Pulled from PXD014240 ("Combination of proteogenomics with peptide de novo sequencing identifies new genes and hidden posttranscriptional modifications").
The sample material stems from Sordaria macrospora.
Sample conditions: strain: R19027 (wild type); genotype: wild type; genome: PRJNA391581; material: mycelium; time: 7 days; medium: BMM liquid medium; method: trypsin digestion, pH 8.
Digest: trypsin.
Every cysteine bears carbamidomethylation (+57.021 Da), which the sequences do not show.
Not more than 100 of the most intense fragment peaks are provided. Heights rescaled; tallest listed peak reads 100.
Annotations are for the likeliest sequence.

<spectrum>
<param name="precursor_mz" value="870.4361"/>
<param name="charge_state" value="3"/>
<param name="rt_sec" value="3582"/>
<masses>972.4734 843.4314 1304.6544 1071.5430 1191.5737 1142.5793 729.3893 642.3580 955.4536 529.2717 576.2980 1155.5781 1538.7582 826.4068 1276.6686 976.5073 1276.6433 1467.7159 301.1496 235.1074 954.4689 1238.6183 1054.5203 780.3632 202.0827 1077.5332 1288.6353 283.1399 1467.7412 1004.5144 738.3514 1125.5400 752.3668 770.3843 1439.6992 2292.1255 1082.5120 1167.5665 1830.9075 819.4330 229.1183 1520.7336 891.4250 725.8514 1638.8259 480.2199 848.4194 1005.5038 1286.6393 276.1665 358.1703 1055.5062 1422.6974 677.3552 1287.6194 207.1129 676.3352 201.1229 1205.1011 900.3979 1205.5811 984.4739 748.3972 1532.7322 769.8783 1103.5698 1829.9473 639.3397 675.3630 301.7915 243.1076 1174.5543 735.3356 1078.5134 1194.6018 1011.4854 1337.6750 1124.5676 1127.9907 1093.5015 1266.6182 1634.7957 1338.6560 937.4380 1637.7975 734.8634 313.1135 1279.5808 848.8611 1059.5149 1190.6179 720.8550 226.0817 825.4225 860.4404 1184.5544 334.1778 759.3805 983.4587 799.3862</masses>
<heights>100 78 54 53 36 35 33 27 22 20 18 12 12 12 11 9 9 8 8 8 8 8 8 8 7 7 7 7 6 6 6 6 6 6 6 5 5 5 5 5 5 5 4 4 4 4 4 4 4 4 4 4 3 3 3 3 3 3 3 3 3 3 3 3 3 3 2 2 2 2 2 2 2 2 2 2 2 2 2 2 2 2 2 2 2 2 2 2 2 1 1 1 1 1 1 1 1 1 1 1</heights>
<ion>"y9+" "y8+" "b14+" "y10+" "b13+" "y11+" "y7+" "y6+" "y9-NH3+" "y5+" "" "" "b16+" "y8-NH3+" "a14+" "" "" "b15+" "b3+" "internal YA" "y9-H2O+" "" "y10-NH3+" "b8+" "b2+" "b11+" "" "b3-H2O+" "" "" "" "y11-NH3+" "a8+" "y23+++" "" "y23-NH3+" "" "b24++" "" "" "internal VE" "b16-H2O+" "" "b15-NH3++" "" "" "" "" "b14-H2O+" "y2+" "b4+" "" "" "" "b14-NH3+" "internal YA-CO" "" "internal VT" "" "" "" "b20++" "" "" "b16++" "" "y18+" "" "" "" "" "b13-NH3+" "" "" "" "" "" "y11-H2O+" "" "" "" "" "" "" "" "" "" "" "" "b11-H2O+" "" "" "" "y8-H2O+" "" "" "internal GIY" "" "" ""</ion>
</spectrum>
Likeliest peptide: NSVGVGEHPVTGGIYAVENSID[Dehydrated]GVTR
Posterior probability: 85%
Modifications: dehydration on D22; Error: -0.6 ppm; Bonds covered: 15 of 25; Taxon: Sordaria macrospora; Neutral mass: 2608.286 Da